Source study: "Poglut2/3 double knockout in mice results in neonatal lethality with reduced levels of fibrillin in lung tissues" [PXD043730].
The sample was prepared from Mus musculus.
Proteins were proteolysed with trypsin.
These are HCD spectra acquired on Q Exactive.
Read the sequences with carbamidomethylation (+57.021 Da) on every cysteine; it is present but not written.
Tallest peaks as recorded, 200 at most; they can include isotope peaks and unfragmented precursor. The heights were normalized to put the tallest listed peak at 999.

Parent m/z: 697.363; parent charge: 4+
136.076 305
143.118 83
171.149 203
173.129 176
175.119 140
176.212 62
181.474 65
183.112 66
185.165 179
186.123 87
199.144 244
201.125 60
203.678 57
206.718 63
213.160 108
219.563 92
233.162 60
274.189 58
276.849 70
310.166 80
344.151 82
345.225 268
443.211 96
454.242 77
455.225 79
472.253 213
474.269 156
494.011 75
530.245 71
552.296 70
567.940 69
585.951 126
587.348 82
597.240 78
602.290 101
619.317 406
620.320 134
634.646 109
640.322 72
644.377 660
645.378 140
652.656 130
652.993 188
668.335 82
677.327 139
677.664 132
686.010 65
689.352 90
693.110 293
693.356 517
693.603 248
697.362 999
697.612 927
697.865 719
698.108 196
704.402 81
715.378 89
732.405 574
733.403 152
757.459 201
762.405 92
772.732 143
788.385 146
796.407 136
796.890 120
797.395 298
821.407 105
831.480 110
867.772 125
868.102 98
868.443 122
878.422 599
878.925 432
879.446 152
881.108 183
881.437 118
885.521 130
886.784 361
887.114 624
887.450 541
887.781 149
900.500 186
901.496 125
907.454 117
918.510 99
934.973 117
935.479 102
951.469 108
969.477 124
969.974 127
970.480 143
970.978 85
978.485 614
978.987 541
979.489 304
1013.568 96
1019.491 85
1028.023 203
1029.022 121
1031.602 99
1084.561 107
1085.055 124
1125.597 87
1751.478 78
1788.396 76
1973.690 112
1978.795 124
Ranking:
- KGSQAFLVSIYNEQGIQQLGLELGR with a calcium ion in place of two protons (+37.947 Da) (unlocalised) (prob. 90%)
Protein: Collagen alpha-1(V) chain (Col5a1, O88207)
Position in protein: 110-134
Taxon: Mus musculus
Observed mass: 2785.423 Da
Ions assigned:
* 136.076 = Imm-Y
* 173.129 = internal SI-CO
* 175.119 = y(1)
* 183.112 = internal SI-H2O
* 185.165 = internal LV-CO
* 186.123 = b(2)
* 201.125 = internal SI
* 213.160 = internal LV
* 310.166 = b(6)++
* 345.225 = y(3)
* 454.242 = b(5)-H2O
* 455.225 = b(5)-NH3
* 472.253 = b(5)
* 474.269 = y(4)
* 587.348 = y(5)
* 602.290 = b(6)-NH3
* 619.317 = b(6)
* 620.320 = b(6) M+1
* 644.377 = y(6)
* 645.378 = y(6) M+1
* 693.110 = precursor-NH3++++
* 693.356 = precursor-NH3++++ M+1
* 693.603 = precursor-NH3++++ M+2
* 697.362 = precursor++++
* 697.612 = precursor++++ M+1
* 697.865 = precursor++++ M+2
* 715.378 = b(7)-NH3
* 732.405 = b(7)
* 733.403 = b(7) M+1
* 757.459 = y(7)
* 788.385 = y(14)-NH3++
* 796.890 = y(14)++
* 831.480 = b(8)
* 878.422 = y(15)++
* 878.925 = y(15)++ M+1
* 885.521 = y(8)
* 900.500 = b(9)-H2O
* 901.496 = b(9)-H2O M+1
* 918.510 = b(9)
* 934.973 = y(16)++
* 935.479 = y(16)++ M+1
* 951.469 = b(17)++
* 969.477 = y(17)-H2O++
* 969.974 = y(17)-H2O++ M+1
* 970.480 = y(17)-H2O++ M+2
* 970.978 = y(17)-H2O++ M+3
* 978.485 = y(17)++
* 978.987 = y(17)++ M+1
* 979.489 = y(17)++ M+2
* 1013.568 = y(9)
* 1019.491 = y(18)-NH3++
* 1028.023 = y(18)++
* 1031.602 = b(10)
* 1084.561 = y(19)++
* 1085.055 = y(19)++ M+1